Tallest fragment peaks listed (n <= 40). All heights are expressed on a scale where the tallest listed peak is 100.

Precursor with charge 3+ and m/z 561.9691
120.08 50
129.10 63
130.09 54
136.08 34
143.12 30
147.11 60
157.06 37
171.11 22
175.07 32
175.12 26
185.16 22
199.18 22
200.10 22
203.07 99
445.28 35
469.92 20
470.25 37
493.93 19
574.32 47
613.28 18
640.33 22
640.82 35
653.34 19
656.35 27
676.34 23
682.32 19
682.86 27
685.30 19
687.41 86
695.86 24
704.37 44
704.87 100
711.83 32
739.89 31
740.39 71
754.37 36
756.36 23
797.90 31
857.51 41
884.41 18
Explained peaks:
687.41  y6
129.10  y1-H2O
147.11  y1
130.09  y1-NH3
574.32  y5
857.51  y8
445.28  y4
756.36  b8
200.10  b2
884.41  b10
Sequence: AQEAVDAAAGILEGQIK - almost certain, 99%
Mods: none
Precursor mass error: +0.9 ppm
Bond coverage: 8 of 16
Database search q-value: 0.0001
Neutral mass: 1682.885 Da

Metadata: The digesting enzyme was trypsin.